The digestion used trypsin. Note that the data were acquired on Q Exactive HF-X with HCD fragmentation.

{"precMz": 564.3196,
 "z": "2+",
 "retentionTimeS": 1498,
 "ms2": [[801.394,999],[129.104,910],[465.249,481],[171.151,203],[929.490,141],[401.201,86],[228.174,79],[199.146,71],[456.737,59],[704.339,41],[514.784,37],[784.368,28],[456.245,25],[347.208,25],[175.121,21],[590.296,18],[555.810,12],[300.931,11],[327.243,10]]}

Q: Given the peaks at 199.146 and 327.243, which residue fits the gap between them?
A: The difference is 128.097, which corresponds to lysine (K), residue mass 128.095.

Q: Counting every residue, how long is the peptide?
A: 10 residues in total.

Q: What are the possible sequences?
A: VVKPNNEATR (very high)

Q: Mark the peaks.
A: 801.394: y7, 465.249: y8^2, 171.151: a2, 929.490: y8, 401.201: y7^2, 228.174: int(VK), 199.146: b2, 456.737: y8-17^2, 704.339: y6, 514.784: y9^2, 784.368: y7-17, 456.245: y8-18^2, 347.208: y3, 175.121: y1, 590.296: y5, 555.810: precursor-17^2, 327.243: b3

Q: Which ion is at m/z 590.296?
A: The m/z 590.296 peak is y5, meaning the last 5 residues (NEATR), charge 1+.

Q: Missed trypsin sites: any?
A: The peptide contains none.

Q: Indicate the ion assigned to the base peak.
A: mz=801.394; ion=y7; description=the last 7 residues (PNNEATR), charge 1+

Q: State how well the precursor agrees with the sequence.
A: The expected m/z is 564.3120, making the error +13.4 ppm.